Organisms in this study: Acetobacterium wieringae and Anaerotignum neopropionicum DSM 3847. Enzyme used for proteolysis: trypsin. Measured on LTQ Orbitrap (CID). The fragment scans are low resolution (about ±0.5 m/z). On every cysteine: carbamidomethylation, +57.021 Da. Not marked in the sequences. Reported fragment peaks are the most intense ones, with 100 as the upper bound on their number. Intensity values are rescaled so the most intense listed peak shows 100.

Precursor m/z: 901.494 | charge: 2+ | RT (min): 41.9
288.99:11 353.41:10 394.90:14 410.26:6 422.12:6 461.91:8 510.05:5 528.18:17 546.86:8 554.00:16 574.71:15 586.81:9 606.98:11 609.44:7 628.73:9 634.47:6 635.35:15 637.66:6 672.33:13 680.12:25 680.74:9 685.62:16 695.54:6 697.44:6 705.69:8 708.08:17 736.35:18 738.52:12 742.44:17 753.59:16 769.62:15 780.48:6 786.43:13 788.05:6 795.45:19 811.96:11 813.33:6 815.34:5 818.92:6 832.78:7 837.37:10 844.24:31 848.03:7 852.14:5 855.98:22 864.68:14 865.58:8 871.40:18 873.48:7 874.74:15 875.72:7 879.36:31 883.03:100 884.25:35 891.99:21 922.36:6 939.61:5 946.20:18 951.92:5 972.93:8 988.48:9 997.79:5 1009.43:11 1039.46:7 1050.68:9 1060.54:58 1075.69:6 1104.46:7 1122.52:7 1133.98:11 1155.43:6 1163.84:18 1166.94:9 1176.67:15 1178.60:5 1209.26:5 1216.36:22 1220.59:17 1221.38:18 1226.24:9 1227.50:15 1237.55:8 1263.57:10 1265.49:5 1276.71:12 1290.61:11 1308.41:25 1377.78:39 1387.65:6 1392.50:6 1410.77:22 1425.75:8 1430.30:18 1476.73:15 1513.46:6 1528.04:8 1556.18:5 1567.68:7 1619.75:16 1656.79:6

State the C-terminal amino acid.
The residue is arginine (R).

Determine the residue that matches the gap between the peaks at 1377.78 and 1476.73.
The two peaks differ by 98.95; this matches valine (V), residue mass 99.07.

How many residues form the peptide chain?
17 residues.

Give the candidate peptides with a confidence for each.
VLLVSDDPVALDATFAR (99%)

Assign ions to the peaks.
680.12,y6
864.68,y8 +AL
1060.54,y10 +PV
1290.61,y12 +DD
1377.78,y13 +S
1476.73,y14 +V
795.45,y15^2 +L
852.14,y16^2 +L
742.44,b7
1009.43,b10 +PVA
1122.52,b11 +L
1237.55,b12 +D
609.44,b6-H2O
1104.46,b11-H2O
865.58,y8 iso1

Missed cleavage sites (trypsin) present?
There are none.